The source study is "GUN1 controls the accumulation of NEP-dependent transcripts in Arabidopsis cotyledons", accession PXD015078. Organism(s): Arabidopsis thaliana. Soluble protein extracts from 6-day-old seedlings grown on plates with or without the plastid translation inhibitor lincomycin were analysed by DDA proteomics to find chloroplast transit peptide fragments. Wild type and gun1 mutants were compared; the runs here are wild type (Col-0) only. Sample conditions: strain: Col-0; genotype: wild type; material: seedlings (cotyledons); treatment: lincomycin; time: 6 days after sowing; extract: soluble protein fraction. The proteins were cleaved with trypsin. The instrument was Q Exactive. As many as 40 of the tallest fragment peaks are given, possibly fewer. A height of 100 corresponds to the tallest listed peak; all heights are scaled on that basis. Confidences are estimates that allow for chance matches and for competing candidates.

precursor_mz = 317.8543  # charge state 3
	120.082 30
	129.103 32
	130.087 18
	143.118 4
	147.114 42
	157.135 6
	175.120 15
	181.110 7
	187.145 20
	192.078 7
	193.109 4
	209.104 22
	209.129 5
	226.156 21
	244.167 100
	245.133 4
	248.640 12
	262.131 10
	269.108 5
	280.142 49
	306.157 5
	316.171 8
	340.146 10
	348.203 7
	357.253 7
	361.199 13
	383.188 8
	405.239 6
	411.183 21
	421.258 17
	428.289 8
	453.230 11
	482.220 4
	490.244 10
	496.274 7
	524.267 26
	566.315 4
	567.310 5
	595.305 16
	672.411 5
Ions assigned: 147.114 = y1 +K | 244.167 = y2 +P | 357.253 = y3 +L | 428.289 = y4 +A | 672.411 = y6 +ML | 405.239 = y7 2+ +H | 280.142 = b3 +AAH | 411.183 = b4 +M | 524.267 = b5 +L | 595.305 = b6 +A | 129.103 = y1-H2O | 130.087 = y1-NH3 | 226.156 = y2-H2O | 262.131 = b3-H2O | 383.188 = a4 | 496.274 = a5 | 567.310 = a6 | 181.110 = AH-CO internal | 209.104 = AH internal | 245.133 = ML internal | 269.108 = HM internal | 316.171 = MLA internal | 340.146 = AHM internal | 453.230 = AHML internal
Matches: {"AAHMLALPK": "99%"}
PTMs: none | Calculated mass: 950.5372 Da | Error: +4.1 ppm | Measured neutral mass: 950.541 Da